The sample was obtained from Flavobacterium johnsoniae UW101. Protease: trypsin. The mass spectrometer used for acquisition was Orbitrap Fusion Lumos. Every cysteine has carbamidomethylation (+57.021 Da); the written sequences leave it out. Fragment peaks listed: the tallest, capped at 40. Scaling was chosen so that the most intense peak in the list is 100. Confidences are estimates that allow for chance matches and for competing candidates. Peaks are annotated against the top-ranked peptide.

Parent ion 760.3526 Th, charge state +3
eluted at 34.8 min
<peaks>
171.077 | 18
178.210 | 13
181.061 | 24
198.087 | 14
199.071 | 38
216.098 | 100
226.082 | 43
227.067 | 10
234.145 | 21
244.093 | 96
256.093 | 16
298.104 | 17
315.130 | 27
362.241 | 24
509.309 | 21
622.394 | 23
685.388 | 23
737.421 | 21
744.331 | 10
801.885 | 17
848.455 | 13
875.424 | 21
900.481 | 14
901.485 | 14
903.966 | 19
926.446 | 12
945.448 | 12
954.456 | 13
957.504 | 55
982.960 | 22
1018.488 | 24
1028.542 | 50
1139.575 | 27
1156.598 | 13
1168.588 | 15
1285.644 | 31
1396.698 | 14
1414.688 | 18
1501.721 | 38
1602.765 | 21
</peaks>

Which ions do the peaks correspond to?
| m/z | ion |
|---|---|
| 234.145 | y2 |
| 362.241 | y3 |
| 509.309 | y4 |
| 622.394 | y5 |
| 737.421 | y6 |
| 900.481 | y7 |
| 957.504 | y8 |
| 1028.542 | y9 |
| 1156.598 | y10 |
| 1285.644 | y11 |
| 1414.688 | y12 |
| 1501.721 | y13 |
| 1602.765 | y14 |
| 801.885 | y14^2+ |
| 875.424 | y15^2+ |
| 954.456 | y17^2+ |
| 982.960 | y18^2+ |
| 1018.488 | y19^2+ |
| 244.093 | b2 |
| 315.130 | b3 |
| 1139.575 | y10-NH3 |
| 945.448 | y17-H2O^2+ |
| 226.082 | b2-H2O |
| 227.067 | b2-NH3 |
| 298.104 | b3-NH3 |
| 216.098 | a2 |
| 901.485 | y7 isotope |

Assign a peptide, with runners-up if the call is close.
NEAGGTFTSEEQAGYDLFKSK
Probability correct: 99%
Other contenders: none in contention

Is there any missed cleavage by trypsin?
Uncut after K19; total 1.

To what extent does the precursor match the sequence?
Error -1.3 ppm vs. calculated m/z 760.3536.